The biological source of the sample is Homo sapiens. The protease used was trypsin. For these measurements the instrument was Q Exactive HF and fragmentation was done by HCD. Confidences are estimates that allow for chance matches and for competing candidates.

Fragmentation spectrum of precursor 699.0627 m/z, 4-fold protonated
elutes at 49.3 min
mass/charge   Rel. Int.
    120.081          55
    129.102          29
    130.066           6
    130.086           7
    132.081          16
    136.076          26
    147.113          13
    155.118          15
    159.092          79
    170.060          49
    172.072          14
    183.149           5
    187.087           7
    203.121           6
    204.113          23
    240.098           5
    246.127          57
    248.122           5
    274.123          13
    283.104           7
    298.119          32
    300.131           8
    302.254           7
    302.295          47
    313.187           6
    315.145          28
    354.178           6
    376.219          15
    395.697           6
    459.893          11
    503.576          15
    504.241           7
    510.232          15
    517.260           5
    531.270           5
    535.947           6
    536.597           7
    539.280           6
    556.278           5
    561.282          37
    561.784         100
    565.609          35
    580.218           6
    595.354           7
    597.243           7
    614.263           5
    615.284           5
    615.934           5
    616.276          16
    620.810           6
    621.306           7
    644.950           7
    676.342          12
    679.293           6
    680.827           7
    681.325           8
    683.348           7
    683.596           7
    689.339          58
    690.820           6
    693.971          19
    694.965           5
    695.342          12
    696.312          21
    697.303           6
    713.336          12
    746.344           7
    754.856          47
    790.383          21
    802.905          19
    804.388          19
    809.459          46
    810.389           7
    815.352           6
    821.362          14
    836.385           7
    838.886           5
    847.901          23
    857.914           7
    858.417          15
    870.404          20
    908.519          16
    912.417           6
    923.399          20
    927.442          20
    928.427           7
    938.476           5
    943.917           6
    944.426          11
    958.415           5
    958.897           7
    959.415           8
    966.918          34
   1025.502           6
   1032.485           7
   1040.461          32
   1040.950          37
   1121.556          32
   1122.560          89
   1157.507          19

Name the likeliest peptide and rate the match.
WQEGNVFSC[Trioxidation]SVMHEALHNHYTQK
Certainty: 90%
Other candidates: n/a

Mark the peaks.
y1 +K (147.113), y3 +TQ (376.219), y4 +Y (539.280), y5 +H (676.342), y6 +N (790.383), y6++ (395.697), y7 +H (927.442), y9++ +AL (556.278), y10++ +E (620.810), y11++ +H (689.339), y11+++ (459.893), y12++ +M (754.856), y12+++ (503.576), y13++ +V (804.388), y13+++ (536.597), y14++ +S (847.901), y14+++ (565.609), y15++ +C[Trioxidation] (923.399), y15+++ (615.934), y16++ +S (966.918), y16+++ (644.950), y17++ +F (1040.461), y17+++ (693.971), b2 +WQ (315.145), y1-H2O (129.102), y1-NH3 (130.086), y11-NH3++ (680.827), y12-NH3++ (746.344), y16-NH3++ (958.415), b2-NH3 (298.119), b5-H2O (597.243), b6-H2O (696.312), b6-NH3 (697.303), int GN (172.072), imm(F) (120.081), imm(Y) (136.076), imm(W) (159.092), y10++ iso1 (621.306), y11-NH3++ iso1 (681.325)

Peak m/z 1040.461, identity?
The signal at m/z 1040.461 corresponds to y17++, namely the last 17 residues (FSCSVMHEALHNHYTQK), charge 2+.